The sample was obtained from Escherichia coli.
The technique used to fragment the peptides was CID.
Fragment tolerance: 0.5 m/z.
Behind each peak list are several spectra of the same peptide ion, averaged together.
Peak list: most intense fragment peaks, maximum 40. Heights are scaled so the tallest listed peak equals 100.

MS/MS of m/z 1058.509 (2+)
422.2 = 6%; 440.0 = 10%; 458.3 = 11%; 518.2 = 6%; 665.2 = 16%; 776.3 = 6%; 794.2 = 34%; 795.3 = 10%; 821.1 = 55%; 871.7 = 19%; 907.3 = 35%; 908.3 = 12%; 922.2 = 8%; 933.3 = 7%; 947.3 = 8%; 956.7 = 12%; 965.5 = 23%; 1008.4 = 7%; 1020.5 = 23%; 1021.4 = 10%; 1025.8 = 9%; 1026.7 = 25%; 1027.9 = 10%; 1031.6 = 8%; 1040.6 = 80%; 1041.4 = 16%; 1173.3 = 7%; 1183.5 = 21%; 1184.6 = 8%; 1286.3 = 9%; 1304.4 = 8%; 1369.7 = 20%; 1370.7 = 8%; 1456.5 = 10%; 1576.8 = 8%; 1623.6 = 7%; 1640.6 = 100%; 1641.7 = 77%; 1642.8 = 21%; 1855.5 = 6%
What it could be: {"VSSTTPSSGEYLLEM(ox)SGINK": "99%"}
PTMs: oxidation on M15
Formula: C89H146N22O35S
Monoisotopic mass: 2115.0042 Da
Matched intensity: 69%
Backbone bonds with an ion: 13 of 19
Source protein: Galactose/methyl galactoside import ATP-binding protein MglA (mglA, P0AAG8)
Protein's organism: Escherichia coli
Residues whose order the peaks leave open: V1-S2, P6-S7, G9-E10, S16-I18, N19-K20
Fragment ions:
422.2 = 6% (unassigned); 440.0 = 10% (unassigned); 458.3 = 11% (b5-H2O); 518.2 = 6% (y5); 665.2 = 16% (y6); 776.3 = 6% (unassigned); 794.2 = 34% (y7); 795.3 = 10% (y7 13C); 821.1 = 55% (y15²⁺); 871.7 = 19% (y16²⁺); 907.3 = 35% (y8); 908.3 = 12% (y8 13C); 922.2 = 8% (y17²⁺); 933.3 = 7% (b10); 947.3 = 8% (unassigned); 956.7 = 12% (unassigned); 965.5 = 23% (y18²⁺); 1008.4 = 7% (unassigned); 1020.5 = 23% (y9); 1021.4 = 10% (y9 13C); 1025.8 = 9% (unassigned); 1026.7 = 25% (unassigned); 1027.9 = 10% (unassigned); 1031.6 = 8% (unassigned); 1040.6 = 80% (unassigned); 1041.4 = 16% (unassigned); 1173.3 = 7% (unassigned); 1183.5 = 21% (y10); 1184.6 = 8% (y10 13C); 1286.3 = 9% (unassigned); 1304.4 = 8% (b13-H2O); 1369.7 = 20% (y12); 1370.7 = 8% (y12 13C); 1456.5 = 10% (y13); 1576.8 = 8% (unassigned); 1623.6 = 7% (y15-NH3); 1640.6 = 100% (y15); 1641.7 = 77% (y15 13C); 1642.8 = 21% (unassigned); 1855.5 = 6% (b18)